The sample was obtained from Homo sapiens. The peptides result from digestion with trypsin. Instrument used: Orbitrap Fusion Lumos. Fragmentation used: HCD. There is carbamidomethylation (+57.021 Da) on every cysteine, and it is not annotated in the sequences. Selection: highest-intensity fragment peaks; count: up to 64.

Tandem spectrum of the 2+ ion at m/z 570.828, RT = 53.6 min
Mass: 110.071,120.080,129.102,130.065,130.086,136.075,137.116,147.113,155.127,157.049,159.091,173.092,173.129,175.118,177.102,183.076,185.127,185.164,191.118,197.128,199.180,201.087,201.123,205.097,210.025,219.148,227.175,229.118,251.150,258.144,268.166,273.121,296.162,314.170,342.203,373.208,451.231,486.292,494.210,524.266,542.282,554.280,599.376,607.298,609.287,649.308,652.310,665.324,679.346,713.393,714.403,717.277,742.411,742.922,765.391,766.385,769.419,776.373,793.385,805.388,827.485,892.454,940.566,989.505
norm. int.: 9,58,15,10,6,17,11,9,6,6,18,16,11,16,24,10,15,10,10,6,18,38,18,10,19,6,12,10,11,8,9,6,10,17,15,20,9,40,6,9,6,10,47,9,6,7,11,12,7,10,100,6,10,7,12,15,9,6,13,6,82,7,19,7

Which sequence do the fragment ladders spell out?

Neutral mass 1139.641 Da (precursor m/z 570.828, 2+).

y series | from C-terminus | start H2O + H+ (19.018):
y1 185.127: +166.109 = R(+10.01)
y3 373.208: +188.081 = a gap consistent with G + M, or S + T
y4 486.292: +113.084 = L/I
y5 599.376: +113.084 = L/I
y6 714.403: +115.027 = D
y7 827.485: +113.082 = L/I
y8 940.566: +113.081 = L/I
Step from the final y ion to the whole peptide (MH+): 200.08 = a gap consistent with A + E

b ladder, read from the N-terminal end, beginning with a proton (1.007):
b2 201.087: +200.080 = a gap consistent with A + E
b3 314.170: +113.083 = L/I
b5 542.282: +228.112 = a gap consistent with D + L/I, or E + V, or M + P

From these steps alone: [gap 200.080]LLDLL[gap 188.081]R[+10.0083]. L = Leu or Ile.

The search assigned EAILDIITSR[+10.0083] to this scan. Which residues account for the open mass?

200.080: EA, 200.080 by calculation
188.081: TS, 188.080 by calculation
Calculated mass 1139.643 Da; observed 1139.641 Da.

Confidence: 0.99
Assigned peaks: 173.092 is a2, 183.076 is b2-H2O, 185.127 is y1, 199.180 is int(IL-CO), 201.087 is b2, 201.123 is int(LD-CO), 227.175 is int(IL), 229.118 is int(LD), 296.162 is b3-H2O, 314.170 is b3, 342.203 is int(ILD), 373.208 is y3, 486.292 is y4, 524.266 is b5-H2O, 542.282 is b5, 599.376 is y5, 714.403 is y6, 827.485 is y7, 940.566 is y8